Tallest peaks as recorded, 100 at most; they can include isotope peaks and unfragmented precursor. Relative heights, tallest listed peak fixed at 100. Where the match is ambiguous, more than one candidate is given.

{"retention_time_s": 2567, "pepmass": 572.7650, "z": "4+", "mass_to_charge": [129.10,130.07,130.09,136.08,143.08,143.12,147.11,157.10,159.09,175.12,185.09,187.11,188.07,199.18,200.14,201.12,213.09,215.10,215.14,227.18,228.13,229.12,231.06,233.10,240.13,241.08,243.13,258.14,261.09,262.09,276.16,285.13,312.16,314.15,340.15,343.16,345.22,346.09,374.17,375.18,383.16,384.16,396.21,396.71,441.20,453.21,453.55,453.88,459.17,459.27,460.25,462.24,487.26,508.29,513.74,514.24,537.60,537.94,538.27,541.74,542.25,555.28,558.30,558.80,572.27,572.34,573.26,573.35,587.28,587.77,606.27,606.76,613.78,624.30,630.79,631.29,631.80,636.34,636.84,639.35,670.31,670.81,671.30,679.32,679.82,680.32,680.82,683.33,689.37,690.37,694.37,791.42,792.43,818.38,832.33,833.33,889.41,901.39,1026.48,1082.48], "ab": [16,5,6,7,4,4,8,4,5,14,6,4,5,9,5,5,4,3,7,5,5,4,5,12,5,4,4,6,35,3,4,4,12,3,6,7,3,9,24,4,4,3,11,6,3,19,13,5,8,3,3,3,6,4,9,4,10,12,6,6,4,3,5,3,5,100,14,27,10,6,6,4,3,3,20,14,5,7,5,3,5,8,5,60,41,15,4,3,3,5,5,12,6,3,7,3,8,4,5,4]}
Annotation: 147.11 (y1 +K); 276.16 (y2 +E); 624.30 (y5 +GYQ); 818.38 (y6 +H(cam)); 889.41 (y7 +A); 1026.48 (y8 +H); 513.74 (y8++); 587.28 (y9++ +F); 630.79 (y10++ +S); 679.32 (y11++ +P); 453.21 (y11+++); 901.39 (y15++); 261.09 (b2 +ME); 374.17 (b3 +I); 487.26 (b4 +I); 832.33 (b7 +DDD); 129.10 (y1-H2O); 130.09 (y1-NH3); 258.14 (y2-H2O); 670.31 (y11-H2O++); 670.81 (y11-NH3++); 233.10 (a2); 459.27 (a4); 157.10 (int(PS-CO)); 185.09 (int(PS)); 187.11 (int(DV-CO)); 199.18 (int(II-CO)); 201.12 (int(ID-CO)); 215.10 (int(DV)); 215.14 (int(EI-CO)); 227.18 (int(II)); 229.12 (int(ID)); 231.06 (int(DD)); 243.13 (int(EI)); 285.13 (int(FH)); 312.16 (int(DVP)); 346.09 (int(DDD)); 459.17 (int(IDDD)); 136.08 (imm Y); 262.09 (b2 13C); 375.18 (b3 13C); 453.55 (y11+++ 13C); 453.88 (y11+++ 13C2); 514.24 (y8++ 13C); 587.77 (y9++ 13C); 631.29 (y10++ 13C); 631.80 (y10++ 13C2); 671.30 (y11-NH3++ 13C); 679.82 (y11++ 13C); 680.32 (y11++ 13C2); 680.82 (y11++ 13C3); 833.33 (b7 13C)
Call: MEIIDDDVPSFHAH(cam)GYQEK (90%)
Chemical formula: C100H146N26O34S
Theoretical neutral mass: 2287.0215 Da
Precursor mass error: +4.1 ppm
Bonds covered: 13 of 18
Protein: Beta-crystallin B2 (CRYBB2, P43320)
Location: 122-140
Organism: Homo sapiens
Observed mass: 2287.031 Da

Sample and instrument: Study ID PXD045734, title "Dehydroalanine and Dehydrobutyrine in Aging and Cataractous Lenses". Sample species: Homo sapiens. Experimental condition: material: lens fiber cells; extract: urea-insoluble fraction; lens region: cortex. For digestion, trypsin was used. The measurements used Q Exactive as the mass spectrometer and HCD for fragmentation.